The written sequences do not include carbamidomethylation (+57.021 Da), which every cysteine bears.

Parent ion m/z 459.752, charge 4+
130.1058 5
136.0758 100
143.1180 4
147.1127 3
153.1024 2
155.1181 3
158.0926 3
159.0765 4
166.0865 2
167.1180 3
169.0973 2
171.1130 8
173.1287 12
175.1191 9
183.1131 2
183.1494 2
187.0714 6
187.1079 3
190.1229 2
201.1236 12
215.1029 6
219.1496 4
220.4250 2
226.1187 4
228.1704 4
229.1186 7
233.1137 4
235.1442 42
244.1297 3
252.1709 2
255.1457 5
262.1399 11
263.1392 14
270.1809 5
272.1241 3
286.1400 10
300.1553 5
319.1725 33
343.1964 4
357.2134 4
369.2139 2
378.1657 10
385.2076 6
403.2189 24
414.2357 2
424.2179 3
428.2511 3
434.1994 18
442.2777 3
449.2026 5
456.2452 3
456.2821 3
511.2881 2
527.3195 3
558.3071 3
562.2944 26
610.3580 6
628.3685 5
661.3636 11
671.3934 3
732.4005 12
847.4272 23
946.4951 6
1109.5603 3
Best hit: VKDLATVYVDAVKDSGR
How sure: 99%
Elemental formula: C80H134N22O27
Share of listed intensity explained: 81%
Cleavages seen: 14 of 16
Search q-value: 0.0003
Source protein: Apolipoprotein A-I (APOA1, A0A9L0RR06)
Protein's organism: Equus caballus
Neutral mass: 1834.979 Da
Residues the ladder does not order: V1-K2, S15-G16
Peak assignments: 175.1191 (y1); 319.1725 (y3); 434.1994 (y4); 562.2944 (y5); 661.3636 (y6); 732.4005 (y7); 847.4272 (y8); 424.2179 (y8^2); 946.4951 (y9); 1109.5603 (y10); 228.1704 (b2); 343.1964 (b3); 456.2821 (b4); 527.3195 (b5); 628.3685 (b6); 158.0926 (y1-NH3); 610.3580 (b6-H2O); 143.1180 (AV-CO internal); 159.0765 (DA-CO internal); 171.1130 (AV internal); 173.1287 (TV-CO internal); 183.1131 (TV-H2O internal); 187.0714 (DA internal); 187.1079 (VD-CO internal); 201.1236 (TV internal); 215.1029 (VD internal); 229.1186 (DL internal); 235.1442 (VY-CO internal); 244.1297 (KD internal); 263.1392 (VY internal); 286.1400 (VDA internal); 300.1553 (DLA internal); 357.2134 (KDL internal); 378.1657 (YVD internal); 385.2076 (VDAV internal); 414.2357 (DAVK internal); 428.2511 (KDLA internal); 449.2026 (YVDA internal); 136.0758 (imm Y)

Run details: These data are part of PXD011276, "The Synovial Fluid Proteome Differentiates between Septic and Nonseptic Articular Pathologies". The sample was obtained from Equus caballus. Protease for the digest: trypsin. The instrument in this experiment was Q Exactive.